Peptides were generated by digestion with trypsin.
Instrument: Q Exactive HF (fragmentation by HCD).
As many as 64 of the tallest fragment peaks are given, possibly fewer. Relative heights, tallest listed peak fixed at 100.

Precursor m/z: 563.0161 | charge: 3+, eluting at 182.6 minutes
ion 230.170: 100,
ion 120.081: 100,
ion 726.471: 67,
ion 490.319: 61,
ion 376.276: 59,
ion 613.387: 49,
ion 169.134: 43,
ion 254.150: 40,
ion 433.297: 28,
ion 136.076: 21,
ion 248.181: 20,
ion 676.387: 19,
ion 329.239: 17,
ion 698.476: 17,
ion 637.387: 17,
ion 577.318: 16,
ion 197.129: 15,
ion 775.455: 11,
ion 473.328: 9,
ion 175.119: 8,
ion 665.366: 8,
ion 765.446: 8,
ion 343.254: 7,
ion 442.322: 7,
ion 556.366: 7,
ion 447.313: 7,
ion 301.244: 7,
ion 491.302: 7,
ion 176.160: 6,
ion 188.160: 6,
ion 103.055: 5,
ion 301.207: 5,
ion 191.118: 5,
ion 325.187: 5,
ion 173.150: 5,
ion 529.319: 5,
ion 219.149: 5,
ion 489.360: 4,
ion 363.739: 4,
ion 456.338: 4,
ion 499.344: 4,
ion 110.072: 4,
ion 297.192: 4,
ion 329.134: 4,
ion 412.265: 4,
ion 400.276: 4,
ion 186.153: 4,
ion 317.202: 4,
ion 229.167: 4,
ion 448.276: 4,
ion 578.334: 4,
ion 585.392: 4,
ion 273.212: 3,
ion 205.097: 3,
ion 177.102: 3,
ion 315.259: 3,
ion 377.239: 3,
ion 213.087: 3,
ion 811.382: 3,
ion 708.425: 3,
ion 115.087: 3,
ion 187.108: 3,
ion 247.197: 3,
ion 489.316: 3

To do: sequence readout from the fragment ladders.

Converting the precursor at m/z 563.0161 (3+) to neutral mass gives 1686.026 Da.

Starting from water plus a proton (19.018), the y series reads from the C-terminus:
y1 376.276: +357.258 = K(+229.16)
y2 433.297: +57.021 = G
y3 490.319: +57.022 = G
y4 637.387: +147.068 = F
y5 708.425: +71.038 = A
y6 765.446: +57.021 = G
MH+ exceeds the last y ion by 921.59, corresponding to a gap, not read here

Stepping through the b ions from the N-terminus, beginning from a proton (1.007):
b1 329.239: +328.232 = V with the terminal +229.16
b2 442.322: +113.083 = L/I
b3 499.344: +57.022 = G
b4 556.366: +57.022 = G
b5 613.387: +57.021 = G
b6 726.471: +113.084 = L/I

Given the precursor mass, the b ion at 726.471 and the y ion at 765.446 break bonds that are 196.12 apart: a gap consistent with P + V

That gives [+229.1629]-VLGGGL[196.12 Da]GAFGGK[+229.1629]; these steps do not settle the rest. Mass does not tell L from I, so L stands for either.

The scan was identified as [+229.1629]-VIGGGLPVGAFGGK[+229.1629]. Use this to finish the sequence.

196.12 Da is PV, whose residues add up to 196.121.
Total: 1686.023 Da calculated, 1686.026 Da from the precursor.

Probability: 99%
Peak assignments: Imm-F = 120.081, int(PV-CO) = 169.134, int(FG-CO) = 177.102, int(PV) = 197.129, int(FG) = 205.097, whole tag = 230.170, int(PVG) = 254.150, a1 = 301.244, int(GGLP) = 325.187, b1 = 329.239, y1 = 376.276, y2 = 433.297, b2 = 442.322, y3 = 490.319, b3 = 499.344, y9-NH3++ = 529.319, b4 = 556.366, a5 = 585.392, b5 = 613.387, y4 = 637.387, a6 = 698.476, y5 = 708.425, b6 = 726.471, y6 = 765.446